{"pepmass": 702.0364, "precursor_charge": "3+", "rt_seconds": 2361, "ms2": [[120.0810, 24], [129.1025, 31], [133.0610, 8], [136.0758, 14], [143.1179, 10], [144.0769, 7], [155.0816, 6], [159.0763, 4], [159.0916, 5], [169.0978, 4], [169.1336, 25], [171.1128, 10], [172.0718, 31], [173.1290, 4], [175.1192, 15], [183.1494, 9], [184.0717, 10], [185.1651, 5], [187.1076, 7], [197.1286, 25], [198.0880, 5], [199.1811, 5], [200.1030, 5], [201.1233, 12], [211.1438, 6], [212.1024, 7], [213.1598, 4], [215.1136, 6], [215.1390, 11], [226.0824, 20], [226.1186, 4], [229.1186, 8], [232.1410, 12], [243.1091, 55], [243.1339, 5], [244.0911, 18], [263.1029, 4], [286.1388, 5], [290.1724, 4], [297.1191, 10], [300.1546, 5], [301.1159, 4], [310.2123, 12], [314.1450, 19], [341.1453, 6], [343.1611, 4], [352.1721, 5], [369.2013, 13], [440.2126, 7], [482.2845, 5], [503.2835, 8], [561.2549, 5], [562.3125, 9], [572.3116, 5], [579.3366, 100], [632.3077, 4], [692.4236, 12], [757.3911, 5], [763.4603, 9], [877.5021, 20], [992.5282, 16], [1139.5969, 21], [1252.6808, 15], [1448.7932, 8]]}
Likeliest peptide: NGAAVDQPVLFDNAIPLHGR (confidence 99%)
Mods: none | Molecular formula: C93H146N28O28 | Precursor error: +0.6 ppm | Bonds covered: 15 of 19 | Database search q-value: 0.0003 | From protein: Fatty acid synthase subunit beta (AA0117_g9907, A0A177DWF7) | Residues: 1542-1561 | Order taken from the database: N1-G2, V5-Q7, P8-V9
What each peak is: 175.1192 = y(1)+, 232.1410 = y(2)+, 369.2013 = y(3)+, 482.2845 = y(4)+, 579.3366 = y(5)+, 290.1724 = y(5)++, 692.4236 = y(6)+, 763.4603 = y(7)+, 877.5021 = y(8)+, 992.5282 = y(9)+, 1139.5969 = y(10)+, 1252.6808 = y(11)+, 1448.7932 = y(13)+, 172.0718 = b(2)+, 243.1091 = b(3)+, 314.1450 = b(4)+, 352.1721 = y(3)-NH3+, 562.3125 = y(5)-NH3+, 226.0824 = b(3)-NH3+, 297.1191 = b(4)-NH3+, 144.0769 = a(2)+, 215.1136 = a(3)+, 143.1179 = internal-AV-CO, 169.1336 = internal-PV-CO, 171.1128 = internal-AV, 183.1494 = internal-IP-CO, 185.1651 = internal-VL-CO, 197.1286 = internal-PV, 200.1030 = internal-GAA, 211.1438 = internal-IP, 213.1598 = internal-VL, 226.1186 = internal-QP, 244.0911 = internal-DQ, 263.1029 = internal-FD, 286.1388 = internal-AVD, 301.1159 = internal-DNA, 310.2123 = internal-PVL, 341.1453 = internal-DQP, 343.1611 = internal-VDQ, 440.2126 = internal-VDQP, 572.3116 = internal-PVLFD, 120.0810 = Imm-F

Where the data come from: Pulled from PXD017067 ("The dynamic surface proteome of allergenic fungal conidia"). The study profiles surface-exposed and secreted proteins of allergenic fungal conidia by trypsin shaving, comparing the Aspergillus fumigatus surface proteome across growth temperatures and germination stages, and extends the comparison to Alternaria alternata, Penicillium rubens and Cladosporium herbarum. The sample: organism: Alternaria alternata; material: resting conidia. The protease here was trypsin. Spectrometer: Q Exactive.